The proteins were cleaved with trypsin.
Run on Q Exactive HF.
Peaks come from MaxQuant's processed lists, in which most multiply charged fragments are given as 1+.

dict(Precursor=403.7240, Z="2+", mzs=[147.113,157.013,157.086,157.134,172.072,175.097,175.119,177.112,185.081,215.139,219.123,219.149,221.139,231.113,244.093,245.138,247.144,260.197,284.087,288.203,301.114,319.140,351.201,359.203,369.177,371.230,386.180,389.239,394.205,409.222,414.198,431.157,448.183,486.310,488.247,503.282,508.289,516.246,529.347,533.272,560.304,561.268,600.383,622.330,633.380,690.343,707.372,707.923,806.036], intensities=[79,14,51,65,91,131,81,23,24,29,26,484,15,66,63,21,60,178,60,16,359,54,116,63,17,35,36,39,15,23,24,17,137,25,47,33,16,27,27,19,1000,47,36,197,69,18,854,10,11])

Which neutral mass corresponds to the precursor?
From (m/z − 1.00728) × 2 we get 805.433 Da.

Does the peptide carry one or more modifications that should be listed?
None.

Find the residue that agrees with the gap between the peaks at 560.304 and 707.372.
Difference 147.068, in line with phenylalanine (F) (residue mass 147.068).

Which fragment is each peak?
y(1) 147.11
y(2) 260.20
y(3) 389.24
y(4) 503.28
y(5) 560.30
y(6) 707.37
b(2) 247.14
y(3)-H2O 371.23
y(6)-NH3 690.34
a(2) 219.15
internal GN 172.07
internal NE 244.09
internal GNE 301.11
internal FGN 319.14
internal GNEI 414.20
internal FGNE 448.18

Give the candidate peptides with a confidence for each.
VFGNEIK
How sure: 99%

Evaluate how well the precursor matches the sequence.
The error is +0.1 ppm relative to the theoretical m/z of 403.7240.

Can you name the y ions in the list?
y1, y2, y3, y4, y5 and y6.